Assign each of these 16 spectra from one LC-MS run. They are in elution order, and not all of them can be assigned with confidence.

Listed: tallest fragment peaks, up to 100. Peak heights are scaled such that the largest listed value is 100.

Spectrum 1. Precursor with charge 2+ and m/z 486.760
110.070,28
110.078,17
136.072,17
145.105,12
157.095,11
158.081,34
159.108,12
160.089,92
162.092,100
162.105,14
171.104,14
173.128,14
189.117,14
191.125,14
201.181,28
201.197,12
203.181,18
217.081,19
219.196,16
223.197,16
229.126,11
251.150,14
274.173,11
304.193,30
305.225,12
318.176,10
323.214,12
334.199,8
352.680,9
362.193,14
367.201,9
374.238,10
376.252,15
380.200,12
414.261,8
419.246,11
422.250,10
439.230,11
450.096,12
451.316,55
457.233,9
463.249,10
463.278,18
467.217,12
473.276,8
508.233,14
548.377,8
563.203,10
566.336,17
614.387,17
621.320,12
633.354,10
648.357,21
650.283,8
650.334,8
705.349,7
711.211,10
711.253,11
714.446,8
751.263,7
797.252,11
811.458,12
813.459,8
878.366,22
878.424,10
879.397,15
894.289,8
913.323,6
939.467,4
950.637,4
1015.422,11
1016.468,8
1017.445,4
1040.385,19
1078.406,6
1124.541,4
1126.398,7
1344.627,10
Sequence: no confident match

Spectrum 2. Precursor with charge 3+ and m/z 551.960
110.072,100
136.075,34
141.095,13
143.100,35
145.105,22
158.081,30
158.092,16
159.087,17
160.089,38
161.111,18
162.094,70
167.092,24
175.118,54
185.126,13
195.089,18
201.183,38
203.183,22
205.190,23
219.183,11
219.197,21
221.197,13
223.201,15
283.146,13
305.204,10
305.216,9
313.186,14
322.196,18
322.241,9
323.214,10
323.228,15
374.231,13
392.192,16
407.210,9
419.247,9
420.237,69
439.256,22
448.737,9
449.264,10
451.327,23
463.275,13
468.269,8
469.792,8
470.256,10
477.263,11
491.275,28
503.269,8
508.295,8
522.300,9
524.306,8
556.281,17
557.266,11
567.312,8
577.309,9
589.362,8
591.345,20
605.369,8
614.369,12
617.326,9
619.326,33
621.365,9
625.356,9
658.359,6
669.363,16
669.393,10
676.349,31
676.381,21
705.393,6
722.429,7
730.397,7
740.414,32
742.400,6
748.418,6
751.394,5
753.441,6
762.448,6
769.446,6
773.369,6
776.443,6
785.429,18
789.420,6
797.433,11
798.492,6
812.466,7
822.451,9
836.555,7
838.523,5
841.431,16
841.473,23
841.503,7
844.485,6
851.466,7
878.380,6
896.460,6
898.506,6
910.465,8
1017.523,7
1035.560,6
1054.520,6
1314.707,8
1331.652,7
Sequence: [iTRAQ8plex]-DAQGHTALFYAR (very high)
Chemical formula: C67[13C]7H112N21[15N]O21
Monoisotopic mass: 1652.8578 Da
Peak identities: 110.072 immonium H | 420.237 b1 | 175.118 y1 | 136.075 immonium Y | 619.326 b3 | 740.414 y6 | 676.349 b4 | 491.275 b2 | 841.473 y7 | 591.345 a3 | 556.281 y4 | 158.092 y1-NH3 | 392.192 y3-NH3 | 669.363 y5 | 463.275 a2 | 407.210 b5++ | 448.737 b6-H2O++ | 1017.523 y9-H2O | 658.359 b4-H2O | 896.460 b6-H2O

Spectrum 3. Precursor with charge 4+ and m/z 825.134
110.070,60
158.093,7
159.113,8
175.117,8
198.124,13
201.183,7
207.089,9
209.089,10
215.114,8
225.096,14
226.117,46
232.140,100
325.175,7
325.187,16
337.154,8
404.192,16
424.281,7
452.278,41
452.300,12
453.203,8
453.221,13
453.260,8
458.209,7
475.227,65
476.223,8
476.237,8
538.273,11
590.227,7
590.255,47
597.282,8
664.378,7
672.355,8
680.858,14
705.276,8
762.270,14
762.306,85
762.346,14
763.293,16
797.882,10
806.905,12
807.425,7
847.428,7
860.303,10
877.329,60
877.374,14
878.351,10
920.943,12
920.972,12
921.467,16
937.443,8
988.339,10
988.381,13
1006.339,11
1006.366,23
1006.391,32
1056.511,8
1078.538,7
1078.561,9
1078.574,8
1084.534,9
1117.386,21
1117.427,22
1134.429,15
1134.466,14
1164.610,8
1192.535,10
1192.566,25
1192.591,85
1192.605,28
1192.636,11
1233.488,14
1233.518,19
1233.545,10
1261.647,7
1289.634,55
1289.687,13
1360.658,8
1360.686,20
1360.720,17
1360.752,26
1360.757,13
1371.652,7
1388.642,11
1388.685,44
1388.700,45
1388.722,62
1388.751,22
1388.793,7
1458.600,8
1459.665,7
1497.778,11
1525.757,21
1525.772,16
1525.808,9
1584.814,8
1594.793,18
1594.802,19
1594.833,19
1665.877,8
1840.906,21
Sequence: [iTRAQ8plex]-FPDREENPVHSVEPQVQENGDDAGDGR (very high)
Chemical formula: C130[13C]7H209N42[15N]O52
Monoisotopic mass: 3296.5237 Da
Peak identities: 232.140 y2 | 762.306 y8 | 1192.591 b7 | 475.227 y5 | 1388.722 b9 | 110.070 immonium H | 1289.634 b8 | 590.255 y6 | 226.117 internal PQ | 452.278 b1 | 1840.906 b13 | 1594.793 b11-H2O | 1360.720 a9 | 325.187 internal PQV | 404.192 y4 | 921.467 b13++ 13C | 1525.772 b10 | 225.096 internal HS | 198.124 internal PQ-CO | 920.972 b13++ | 806.905 b11++ | 538.273 b11+++ | 1497.778 a10 | 207.089 internal HS-H2O | 705.276 y7 | 175.117 y1 | 215.114 y2-NH3 | 158.093 y1-NH3 | 1261.647 a8 | 424.281 a1 | 1078.538 b6 | 847.428 b12-H2O++

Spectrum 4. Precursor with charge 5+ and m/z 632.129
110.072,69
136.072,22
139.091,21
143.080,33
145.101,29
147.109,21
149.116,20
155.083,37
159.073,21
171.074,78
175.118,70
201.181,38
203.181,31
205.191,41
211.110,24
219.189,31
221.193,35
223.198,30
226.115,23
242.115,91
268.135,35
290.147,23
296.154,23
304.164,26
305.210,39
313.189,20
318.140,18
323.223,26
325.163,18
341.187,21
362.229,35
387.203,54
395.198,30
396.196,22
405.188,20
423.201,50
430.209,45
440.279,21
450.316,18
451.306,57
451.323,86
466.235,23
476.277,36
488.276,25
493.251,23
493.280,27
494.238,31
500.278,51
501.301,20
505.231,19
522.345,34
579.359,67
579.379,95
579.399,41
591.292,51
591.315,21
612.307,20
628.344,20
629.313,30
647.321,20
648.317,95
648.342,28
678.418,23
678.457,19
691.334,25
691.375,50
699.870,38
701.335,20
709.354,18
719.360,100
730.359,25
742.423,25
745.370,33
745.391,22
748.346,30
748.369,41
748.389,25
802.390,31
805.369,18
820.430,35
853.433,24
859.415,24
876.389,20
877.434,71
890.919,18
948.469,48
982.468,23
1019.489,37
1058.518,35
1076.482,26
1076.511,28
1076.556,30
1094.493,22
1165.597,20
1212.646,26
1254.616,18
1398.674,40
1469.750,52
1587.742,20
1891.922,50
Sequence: not identified

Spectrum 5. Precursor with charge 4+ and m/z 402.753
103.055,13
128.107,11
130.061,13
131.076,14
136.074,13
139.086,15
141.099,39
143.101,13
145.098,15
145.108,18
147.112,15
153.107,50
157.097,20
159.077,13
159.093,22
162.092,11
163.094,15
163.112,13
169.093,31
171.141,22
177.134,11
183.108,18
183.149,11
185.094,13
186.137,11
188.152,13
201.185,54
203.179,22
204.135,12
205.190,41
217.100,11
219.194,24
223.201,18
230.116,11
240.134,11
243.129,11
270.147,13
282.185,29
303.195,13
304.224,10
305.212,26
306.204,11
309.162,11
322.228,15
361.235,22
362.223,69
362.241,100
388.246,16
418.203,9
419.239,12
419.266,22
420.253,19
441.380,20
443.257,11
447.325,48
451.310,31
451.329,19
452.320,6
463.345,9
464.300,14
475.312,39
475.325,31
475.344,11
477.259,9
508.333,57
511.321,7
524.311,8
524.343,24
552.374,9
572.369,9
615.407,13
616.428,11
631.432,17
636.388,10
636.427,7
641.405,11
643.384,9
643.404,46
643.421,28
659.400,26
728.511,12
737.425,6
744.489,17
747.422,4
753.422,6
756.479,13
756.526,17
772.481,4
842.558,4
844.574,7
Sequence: [iTRAQ8plex]-GLRLC[Carbamidomethyl]RPK[iTRAQ8plex] (very low)
Peak identities: 362.241 b1 | 447.325 a2 | 475.312 b2 | 451.310 y1 | 631.432 b3 | 744.489 b4

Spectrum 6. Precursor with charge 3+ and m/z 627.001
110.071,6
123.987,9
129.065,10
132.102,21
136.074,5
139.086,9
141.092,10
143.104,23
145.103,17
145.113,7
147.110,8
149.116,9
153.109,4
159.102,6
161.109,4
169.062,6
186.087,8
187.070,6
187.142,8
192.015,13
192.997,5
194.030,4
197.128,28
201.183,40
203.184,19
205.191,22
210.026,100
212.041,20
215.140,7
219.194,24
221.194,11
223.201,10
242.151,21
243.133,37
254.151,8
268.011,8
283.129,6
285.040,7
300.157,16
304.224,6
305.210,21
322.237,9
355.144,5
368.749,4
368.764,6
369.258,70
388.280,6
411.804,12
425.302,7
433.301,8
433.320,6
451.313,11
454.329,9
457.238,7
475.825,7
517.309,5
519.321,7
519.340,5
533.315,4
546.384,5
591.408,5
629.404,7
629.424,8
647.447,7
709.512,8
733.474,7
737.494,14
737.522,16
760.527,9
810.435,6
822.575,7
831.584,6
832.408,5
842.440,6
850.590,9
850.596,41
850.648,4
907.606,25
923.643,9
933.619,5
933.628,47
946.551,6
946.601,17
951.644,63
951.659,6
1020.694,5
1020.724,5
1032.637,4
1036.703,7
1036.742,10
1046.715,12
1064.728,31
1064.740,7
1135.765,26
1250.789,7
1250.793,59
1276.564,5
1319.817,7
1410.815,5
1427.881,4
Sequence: no confident match

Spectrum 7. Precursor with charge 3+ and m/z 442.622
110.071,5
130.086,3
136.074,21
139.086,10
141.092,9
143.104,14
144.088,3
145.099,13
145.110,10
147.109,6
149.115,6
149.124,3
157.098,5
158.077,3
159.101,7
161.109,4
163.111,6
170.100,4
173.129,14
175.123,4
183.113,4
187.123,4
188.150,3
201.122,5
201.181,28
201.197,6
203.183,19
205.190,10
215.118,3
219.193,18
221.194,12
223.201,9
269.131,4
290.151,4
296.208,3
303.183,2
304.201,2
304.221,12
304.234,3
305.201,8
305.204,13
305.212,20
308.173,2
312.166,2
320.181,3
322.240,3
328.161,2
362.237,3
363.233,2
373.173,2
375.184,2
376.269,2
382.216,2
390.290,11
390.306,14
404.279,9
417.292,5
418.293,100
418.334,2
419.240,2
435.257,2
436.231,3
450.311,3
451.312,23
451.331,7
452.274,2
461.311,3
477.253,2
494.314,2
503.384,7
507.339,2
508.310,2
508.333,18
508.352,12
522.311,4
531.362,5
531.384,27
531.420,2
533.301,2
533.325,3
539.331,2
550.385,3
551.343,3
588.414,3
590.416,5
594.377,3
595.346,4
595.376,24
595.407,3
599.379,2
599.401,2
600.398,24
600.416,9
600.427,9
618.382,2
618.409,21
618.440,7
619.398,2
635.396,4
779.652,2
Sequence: [iTRAQ8plex]-LLSISGK[iTRAQ8plex] (low); alternatively [iTRAQ8plex]-LLSLSGK[iTRAQ8plex] (very low)
Mass alone cannot separate the I and L versions.
Peak identities for the leading candidate: 418.293 b1 | 531.384 b2 | 595.376 y3 | 600.398 b3-H2O | 451.312 y1 | 618.409 b3 | 305.212 tag ion | 508.333 y2 | 390.306 a1 | 503.384 a2 | 590.416 a3

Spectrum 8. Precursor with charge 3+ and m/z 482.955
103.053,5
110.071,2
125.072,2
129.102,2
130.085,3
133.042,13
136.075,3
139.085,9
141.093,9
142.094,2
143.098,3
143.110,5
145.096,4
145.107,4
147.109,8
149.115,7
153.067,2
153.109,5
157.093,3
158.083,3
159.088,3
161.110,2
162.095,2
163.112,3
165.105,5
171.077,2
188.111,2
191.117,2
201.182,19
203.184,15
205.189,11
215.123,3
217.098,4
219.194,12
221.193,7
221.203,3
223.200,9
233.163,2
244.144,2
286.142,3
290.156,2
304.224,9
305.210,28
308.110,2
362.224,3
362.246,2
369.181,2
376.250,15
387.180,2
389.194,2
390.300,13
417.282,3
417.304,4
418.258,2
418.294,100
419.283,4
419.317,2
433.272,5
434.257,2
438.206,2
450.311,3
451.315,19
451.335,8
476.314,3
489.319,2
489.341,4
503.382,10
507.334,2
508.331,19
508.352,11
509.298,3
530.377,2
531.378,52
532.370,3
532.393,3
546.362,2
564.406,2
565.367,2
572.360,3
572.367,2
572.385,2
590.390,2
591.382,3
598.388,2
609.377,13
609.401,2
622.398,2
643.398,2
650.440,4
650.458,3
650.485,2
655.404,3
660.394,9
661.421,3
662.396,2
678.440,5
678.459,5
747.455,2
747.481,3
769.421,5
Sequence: [iTRAQ8plex]-LLFC[Carbamidomethyl]TGK[iTRAQ8plex] (moderate); alternatively [iTRAQ8plex]-LIFC[Carbamidomethyl]TGK[iTRAQ8plex] (very low)
Mass alone cannot separate the I and L versions.
Peak identities for the leading candidate: 418.294 b1 | 531.378 b2 | 305.210 tag ion | 451.315 y1 | 508.331 y2 | 133.042 immonium C(cam) | 609.377 y3 | 390.300 a1 | 503.382 a2 | 769.421 y4 | 678.440 b3 | 650.458 a3 | 591.382 y3-H2O

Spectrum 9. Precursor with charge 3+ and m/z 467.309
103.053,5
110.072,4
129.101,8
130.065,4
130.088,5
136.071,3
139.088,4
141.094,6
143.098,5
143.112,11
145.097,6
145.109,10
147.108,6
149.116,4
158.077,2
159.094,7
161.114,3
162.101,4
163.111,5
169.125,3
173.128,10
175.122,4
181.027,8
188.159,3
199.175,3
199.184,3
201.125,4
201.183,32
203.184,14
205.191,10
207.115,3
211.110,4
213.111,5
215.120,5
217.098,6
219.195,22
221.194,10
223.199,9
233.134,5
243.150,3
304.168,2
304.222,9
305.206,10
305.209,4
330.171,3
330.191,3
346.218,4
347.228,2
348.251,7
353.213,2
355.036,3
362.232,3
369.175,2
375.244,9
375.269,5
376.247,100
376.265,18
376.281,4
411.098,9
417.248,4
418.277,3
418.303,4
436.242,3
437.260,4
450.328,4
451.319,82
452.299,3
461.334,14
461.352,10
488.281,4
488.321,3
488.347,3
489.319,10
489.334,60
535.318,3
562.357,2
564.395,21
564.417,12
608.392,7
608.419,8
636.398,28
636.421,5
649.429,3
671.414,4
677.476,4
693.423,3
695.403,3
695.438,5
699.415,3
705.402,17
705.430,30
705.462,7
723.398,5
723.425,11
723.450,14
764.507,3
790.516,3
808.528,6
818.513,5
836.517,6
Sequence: [iTRAQ8plex]-ALFSLIK[iTRAQ8plex] (high)
Chemical formula: C53[13C]14H114N14[15N]2O15
Monoisotopic mass: 1398.9060 Da
Peak identities: 376.247 b1 | 451.319 y1 | 489.334 b2 | 705.430 b4-H2O | 636.398 b3 | 564.395 y2 | 461.334 a2 | 723.425 b4 | 608.419 a3 | 348.251 a1 | 836.517 b5 | 695.438 a4 | 818.513 b5-H2O | 677.476 y3 | 305.209 tag ion | 764.507 y4

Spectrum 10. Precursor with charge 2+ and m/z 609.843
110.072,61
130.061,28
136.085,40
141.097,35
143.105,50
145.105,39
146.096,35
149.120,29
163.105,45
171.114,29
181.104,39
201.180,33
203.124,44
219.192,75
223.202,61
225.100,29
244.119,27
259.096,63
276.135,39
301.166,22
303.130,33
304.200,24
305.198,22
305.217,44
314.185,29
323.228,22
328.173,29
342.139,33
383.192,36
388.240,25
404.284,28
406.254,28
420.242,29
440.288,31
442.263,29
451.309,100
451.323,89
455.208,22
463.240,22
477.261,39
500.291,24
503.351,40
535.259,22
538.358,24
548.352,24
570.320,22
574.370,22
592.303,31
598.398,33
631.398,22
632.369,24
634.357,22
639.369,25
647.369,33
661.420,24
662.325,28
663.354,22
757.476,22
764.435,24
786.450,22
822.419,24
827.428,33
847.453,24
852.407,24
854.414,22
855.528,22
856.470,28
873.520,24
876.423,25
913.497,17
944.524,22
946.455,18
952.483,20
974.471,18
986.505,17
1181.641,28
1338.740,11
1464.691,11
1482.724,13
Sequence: no peptide assigned

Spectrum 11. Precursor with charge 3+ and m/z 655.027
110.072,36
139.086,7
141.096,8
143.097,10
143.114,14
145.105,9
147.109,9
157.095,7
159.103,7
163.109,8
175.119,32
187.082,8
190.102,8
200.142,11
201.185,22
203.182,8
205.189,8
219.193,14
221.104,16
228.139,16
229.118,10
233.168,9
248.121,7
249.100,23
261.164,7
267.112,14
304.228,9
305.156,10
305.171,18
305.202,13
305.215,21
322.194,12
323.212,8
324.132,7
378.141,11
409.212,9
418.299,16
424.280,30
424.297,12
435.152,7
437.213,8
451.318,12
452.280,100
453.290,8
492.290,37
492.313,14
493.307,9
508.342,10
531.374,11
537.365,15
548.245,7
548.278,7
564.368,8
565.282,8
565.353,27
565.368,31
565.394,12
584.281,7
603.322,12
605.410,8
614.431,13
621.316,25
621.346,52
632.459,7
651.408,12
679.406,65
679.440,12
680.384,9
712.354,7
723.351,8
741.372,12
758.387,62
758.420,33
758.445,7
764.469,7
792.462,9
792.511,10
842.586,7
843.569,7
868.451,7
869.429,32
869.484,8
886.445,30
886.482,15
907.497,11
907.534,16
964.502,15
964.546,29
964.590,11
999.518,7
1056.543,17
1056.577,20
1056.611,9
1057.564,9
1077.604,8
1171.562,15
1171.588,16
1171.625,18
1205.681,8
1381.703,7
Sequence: none found

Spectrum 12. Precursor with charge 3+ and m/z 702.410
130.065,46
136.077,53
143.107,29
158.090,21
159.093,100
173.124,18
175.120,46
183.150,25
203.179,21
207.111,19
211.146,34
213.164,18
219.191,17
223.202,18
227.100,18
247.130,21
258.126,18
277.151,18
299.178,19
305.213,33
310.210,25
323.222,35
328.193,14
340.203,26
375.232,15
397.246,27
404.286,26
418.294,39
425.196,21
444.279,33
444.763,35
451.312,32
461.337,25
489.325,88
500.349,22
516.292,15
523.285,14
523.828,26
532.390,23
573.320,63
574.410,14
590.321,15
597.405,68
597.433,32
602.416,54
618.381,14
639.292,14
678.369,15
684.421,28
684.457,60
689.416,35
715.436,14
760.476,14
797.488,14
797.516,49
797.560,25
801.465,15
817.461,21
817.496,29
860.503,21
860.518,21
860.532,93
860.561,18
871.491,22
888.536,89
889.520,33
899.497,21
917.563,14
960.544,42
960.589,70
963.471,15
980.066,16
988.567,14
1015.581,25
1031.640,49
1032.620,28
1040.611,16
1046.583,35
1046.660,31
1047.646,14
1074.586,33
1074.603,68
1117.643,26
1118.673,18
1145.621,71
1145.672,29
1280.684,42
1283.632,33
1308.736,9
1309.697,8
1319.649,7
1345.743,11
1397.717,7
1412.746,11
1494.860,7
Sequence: [iTRAQ8plex]-RVEAGAWAYLSPLVLR (high)
Chemical formula: C91[13C]7H157N26[15N]O24
Monoisotopic mass: 2104.2100 Da
Peak identities: 159.093 immonium W | 888.536 b6 | 1145.621 b8 | 960.589 y8 | 597.405 y5 | 1074.603 b7 | 573.320 b8++ | 136.077 immonium Y | 797.516 y7 | 1031.640 y9 | 175.120 y1 | 444.763 b6++ | 689.416 b3 | 305.213 tag ion | 817.496 b5 | 397.246 internal SPLV | 1117.643 a8 | 310.210 internal PLV | 532.390 a2 | 500.349 y4 | 871.491 b6-NH3 | 860.518 a6 | 158.090 y1-NH3 | 760.476 b4 | 1345.743 y12

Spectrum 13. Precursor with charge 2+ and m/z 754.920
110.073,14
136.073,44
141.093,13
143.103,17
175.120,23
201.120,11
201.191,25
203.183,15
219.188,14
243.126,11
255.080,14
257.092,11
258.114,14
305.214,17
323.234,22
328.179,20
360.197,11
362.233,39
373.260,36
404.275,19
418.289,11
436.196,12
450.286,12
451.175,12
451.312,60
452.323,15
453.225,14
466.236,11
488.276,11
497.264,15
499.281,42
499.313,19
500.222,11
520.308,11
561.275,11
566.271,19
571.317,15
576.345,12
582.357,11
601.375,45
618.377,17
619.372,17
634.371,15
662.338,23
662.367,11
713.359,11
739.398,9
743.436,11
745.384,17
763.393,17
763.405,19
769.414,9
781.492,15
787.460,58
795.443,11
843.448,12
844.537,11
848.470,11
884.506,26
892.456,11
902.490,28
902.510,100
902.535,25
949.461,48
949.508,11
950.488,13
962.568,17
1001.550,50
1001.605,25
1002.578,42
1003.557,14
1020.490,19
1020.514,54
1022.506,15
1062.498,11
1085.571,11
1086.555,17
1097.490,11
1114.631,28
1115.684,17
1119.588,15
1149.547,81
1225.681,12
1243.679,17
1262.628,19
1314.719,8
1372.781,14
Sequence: not identified

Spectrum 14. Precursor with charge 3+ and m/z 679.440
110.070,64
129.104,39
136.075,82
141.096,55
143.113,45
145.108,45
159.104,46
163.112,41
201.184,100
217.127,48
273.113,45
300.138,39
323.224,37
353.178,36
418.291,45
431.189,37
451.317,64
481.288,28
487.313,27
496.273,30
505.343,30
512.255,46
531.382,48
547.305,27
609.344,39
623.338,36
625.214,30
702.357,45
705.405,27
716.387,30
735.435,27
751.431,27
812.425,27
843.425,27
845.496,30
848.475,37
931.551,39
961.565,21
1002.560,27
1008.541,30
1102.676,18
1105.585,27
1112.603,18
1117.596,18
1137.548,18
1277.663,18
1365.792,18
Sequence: unknown

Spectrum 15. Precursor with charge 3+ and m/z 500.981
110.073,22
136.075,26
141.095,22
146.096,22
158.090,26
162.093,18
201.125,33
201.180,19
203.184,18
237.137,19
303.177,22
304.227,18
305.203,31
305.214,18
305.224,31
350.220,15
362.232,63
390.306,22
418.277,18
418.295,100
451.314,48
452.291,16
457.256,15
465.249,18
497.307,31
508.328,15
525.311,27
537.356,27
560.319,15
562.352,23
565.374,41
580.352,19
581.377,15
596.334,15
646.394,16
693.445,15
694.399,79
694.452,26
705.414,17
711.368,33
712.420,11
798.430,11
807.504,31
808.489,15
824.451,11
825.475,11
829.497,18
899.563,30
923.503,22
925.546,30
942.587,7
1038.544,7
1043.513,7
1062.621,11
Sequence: [iTRAQ8plex]-LFRSLEK[iTRAQ8plex] (moderate); alternatively [iTRAQ8plex]-LFELLEK[iTRAQ8plex] at M+1 (very low)
Another sequence also explains some of the peaks.
Peak identities for the leading candidate: 418.295 b1 | 451.314 y1 | 565.374 b2 | 562.352 y2-H2O | 390.306 a1 | 580.352 y2 | 452.291 b5-H2O++ | 693.445 y3 | 808.489 b4

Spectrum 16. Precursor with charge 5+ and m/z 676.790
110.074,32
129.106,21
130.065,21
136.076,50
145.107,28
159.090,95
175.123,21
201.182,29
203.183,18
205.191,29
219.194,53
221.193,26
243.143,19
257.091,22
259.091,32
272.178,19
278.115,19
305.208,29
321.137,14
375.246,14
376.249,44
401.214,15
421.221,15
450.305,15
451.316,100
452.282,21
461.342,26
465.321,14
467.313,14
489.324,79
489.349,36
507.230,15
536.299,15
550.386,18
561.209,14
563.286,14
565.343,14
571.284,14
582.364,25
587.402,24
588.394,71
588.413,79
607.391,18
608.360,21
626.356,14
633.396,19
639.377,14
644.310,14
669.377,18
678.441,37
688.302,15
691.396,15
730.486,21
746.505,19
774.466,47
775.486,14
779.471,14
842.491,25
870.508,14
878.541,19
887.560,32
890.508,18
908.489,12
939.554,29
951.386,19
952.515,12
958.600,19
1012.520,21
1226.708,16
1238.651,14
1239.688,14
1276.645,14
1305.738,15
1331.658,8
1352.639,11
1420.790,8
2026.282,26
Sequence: [iTRAQ8plex]-AIVWLAGYNATTQEIARPSELLAGVK[iTRAQ8plex] (high)
Chemical formula: C140[13C]14H251N39[15N]2O43
Monoisotopic mass: 3378.9125 Da
Peak identities: 451.316 y1 | 159.090 immonium W | 489.324 b2 | 588.394 b3 | 136.076 immonium Y | 774.466 b4 | 376.249 b1 | 678.441 y4 | 887.560 b5 | 461.342 a2 | 958.600 b6 | 550.386 y2 | 639.377 y15+++ | 779.471 y12++ | 1238.651 b20++

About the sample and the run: Species of origin: Felis catus. The sample: time: 7 days post-infection. Digested with trypsin. Instrument for these spectra: TripleTOF 5600.